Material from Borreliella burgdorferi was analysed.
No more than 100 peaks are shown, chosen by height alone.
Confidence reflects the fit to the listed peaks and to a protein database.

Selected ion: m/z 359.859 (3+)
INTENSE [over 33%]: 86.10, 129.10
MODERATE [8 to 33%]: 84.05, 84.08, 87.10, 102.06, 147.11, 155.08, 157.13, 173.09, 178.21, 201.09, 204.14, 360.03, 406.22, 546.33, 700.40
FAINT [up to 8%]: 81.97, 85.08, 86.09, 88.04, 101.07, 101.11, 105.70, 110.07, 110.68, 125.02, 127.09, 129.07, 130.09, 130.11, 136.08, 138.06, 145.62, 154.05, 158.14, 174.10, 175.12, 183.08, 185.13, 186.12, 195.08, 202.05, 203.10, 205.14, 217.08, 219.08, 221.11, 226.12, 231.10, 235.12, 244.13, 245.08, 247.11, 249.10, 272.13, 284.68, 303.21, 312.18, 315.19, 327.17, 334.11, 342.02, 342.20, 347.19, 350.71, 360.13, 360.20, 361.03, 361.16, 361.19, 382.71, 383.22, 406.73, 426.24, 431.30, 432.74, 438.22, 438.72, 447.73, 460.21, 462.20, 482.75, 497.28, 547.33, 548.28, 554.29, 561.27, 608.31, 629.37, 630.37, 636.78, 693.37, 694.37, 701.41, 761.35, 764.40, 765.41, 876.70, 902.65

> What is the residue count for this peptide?
Number of residues: 10.

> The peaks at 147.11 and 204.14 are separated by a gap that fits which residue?
The spacing of 57.03 matches glycine (G), whose residue mass is 57.02.

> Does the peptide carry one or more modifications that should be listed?
Yes, it has oxidation on M5.

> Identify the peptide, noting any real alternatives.
1) IAEAM[Oxidation]DKVGK | 99%

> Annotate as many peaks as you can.
86.10 L/I immonium | 129.10 y1-18 | 84.08 K-17 immonium | 102.06 E immonium | 204.14 y2 | 147.11 y1 | 157.13 a2 | 546.33 y5 | 84.05 E-18 immonium | 700.40 y7-64 | 87.10 L/I immonium isotope | 764.40 y7 | 382.71 y7^2+ | 765.41 y7 isotope | 303.21 y3 | 629.37 y6-64 | 185.13 b2 | 272.13 int. AEA | 693.37 y6 | 350.71 y7-64^2+ | 130.09 y1-17 | 438.22 y8-18^2+ | 438.72 y8-18^2+ isotope | 701.41 y7-64 isotope | 347.19 y6^2+ | 547.33 y5 isotope | 186.12 y2-18 | 431.30 y4 | 334.11 int. AM[Oxidation]D | 315.19 y6-64^2+ | 482.75 y9^2+ | 630.37 y6-64 isotope | 158.14 a2 isotope | 205.14 y2 isotope | 85.08 K-17 immonium isotope | 462.20 int. AM[Oxidation]DK | 130.11 y1-18 isotope | 88.04 D immonium | 694.37 y6 isotope | 101.11 K immonium